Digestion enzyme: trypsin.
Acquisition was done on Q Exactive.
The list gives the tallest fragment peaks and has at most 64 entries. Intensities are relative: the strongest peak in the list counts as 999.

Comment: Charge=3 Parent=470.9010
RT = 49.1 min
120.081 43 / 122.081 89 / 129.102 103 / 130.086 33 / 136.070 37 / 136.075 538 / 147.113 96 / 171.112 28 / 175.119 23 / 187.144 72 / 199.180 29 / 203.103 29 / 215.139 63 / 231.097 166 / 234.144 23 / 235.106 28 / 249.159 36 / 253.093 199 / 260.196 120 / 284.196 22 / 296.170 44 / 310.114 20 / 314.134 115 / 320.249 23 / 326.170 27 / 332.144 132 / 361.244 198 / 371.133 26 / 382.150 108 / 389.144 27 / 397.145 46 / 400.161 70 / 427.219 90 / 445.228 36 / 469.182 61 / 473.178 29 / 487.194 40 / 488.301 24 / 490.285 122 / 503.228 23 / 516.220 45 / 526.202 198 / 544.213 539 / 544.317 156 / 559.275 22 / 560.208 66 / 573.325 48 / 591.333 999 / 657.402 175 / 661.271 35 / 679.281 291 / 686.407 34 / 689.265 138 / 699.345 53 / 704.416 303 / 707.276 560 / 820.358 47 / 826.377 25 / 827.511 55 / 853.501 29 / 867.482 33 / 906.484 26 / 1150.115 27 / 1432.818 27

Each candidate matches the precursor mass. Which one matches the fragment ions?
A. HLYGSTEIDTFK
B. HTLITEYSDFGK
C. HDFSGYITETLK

C, i.e. HDFSGYITETLK.

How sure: 99%
Identified fragments: 147.113: y1 +K; 260.196: y2 +L; 361.244: y3 +T; 490.285: y4 +E; 591.333: y5 +T; 296.170: y5 2+; 704.416: y6 +I; 867.482: y7 +Y; 253.093: b2 +HD; 400.161: b3 +F; 487.194: b4 +S; 544.213: b5 +G; 707.276: b6 +Y; 820.358: b7 +I; 129.102: y1-H2O; 130.086: y1-NH3; 573.325: y5-H2O; 686.407: y6-H2O; 906.484: y8-H2O; 382.150: b3-H2O; 469.182: b4-H2O; 526.202: b5-H2O; 689.265: b6-H2O; 516.220: a5; 679.281: a6; 187.144: internal IT-CO; 203.103: internal TE-CO; 215.139: internal IT; 231.097: internal TE; 235.106: internal FS; 314.134: internal TET-H2O; 332.144: internal TET; 445.228: internal ITET; 120.081: immonium F; 136.075: immonium Y